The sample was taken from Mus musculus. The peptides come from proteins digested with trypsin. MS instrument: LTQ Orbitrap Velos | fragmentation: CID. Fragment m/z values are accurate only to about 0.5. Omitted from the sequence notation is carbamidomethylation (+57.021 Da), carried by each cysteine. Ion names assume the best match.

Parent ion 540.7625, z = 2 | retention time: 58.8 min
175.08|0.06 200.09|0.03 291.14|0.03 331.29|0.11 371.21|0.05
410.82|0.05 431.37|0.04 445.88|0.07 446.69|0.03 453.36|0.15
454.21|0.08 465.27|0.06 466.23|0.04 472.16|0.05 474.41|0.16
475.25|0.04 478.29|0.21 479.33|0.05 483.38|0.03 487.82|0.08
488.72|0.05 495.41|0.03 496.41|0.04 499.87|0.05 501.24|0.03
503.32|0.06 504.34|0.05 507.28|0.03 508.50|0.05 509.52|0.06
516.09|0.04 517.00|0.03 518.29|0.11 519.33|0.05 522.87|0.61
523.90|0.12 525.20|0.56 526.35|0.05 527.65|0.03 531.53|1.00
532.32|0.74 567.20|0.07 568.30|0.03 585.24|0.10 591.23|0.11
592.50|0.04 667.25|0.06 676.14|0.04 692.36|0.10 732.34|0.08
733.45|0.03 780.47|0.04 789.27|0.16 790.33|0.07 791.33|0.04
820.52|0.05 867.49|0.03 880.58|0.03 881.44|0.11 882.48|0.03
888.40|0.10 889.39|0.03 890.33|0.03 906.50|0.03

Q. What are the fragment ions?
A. 175.08 is y1, 331.29 is y3, 478.29 is y4, 591.23 is y5, 692.36 is y6, 820.52 is y7, 906.50 is b8, 371.21 is b3-H2O, 472.16 is b4-H2O, 585.24 is b5-H2O, 732.34 is b6-H2O, 789.27 is b7-H2O, 888.40 is b8-H2O, 531.53 is precursor-H2O++, 479.33 is y4 iso1, 733.45 is b6-H2O iso1

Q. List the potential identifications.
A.
1) EMQTLM(ox)GVR: 0.99

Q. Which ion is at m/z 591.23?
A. That's y5 at m/z 591.23, in other words the last 5 residues (LMGVR), charge 1+.

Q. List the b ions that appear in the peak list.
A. b8.